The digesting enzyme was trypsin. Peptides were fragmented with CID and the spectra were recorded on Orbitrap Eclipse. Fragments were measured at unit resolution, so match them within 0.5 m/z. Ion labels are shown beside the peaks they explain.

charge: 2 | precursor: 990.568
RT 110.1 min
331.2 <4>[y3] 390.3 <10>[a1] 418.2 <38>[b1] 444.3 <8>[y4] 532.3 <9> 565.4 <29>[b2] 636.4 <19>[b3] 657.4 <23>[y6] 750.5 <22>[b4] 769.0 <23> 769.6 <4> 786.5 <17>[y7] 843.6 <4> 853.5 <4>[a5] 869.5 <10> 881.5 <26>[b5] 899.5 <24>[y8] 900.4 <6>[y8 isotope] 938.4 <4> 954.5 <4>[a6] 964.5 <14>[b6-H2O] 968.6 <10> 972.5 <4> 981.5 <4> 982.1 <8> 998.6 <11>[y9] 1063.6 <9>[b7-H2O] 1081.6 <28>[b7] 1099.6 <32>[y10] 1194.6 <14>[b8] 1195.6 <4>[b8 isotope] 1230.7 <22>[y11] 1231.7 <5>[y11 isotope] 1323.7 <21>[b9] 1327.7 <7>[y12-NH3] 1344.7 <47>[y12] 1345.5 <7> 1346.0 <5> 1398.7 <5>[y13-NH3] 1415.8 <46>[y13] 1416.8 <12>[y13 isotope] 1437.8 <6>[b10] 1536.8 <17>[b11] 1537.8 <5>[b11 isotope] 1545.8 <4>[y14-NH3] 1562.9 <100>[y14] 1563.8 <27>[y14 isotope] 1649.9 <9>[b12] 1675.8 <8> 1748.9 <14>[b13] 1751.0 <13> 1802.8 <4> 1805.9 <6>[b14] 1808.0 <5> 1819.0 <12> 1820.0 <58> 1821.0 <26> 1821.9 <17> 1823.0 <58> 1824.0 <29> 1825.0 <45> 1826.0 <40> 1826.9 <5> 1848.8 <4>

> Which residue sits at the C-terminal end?
Arginine, written R.

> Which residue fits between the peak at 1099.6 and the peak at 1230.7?
Spacing 131.1 -> methionine (M), residue mass 131.0.

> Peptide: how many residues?
It has 15 residues.

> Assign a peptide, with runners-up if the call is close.
[TMTpro]-LFANMTVLENVLVGR (firm)

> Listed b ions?
b1, b2, b3, b4, b5, b7, b8, b9, b10, b11, b12, b13 and b14.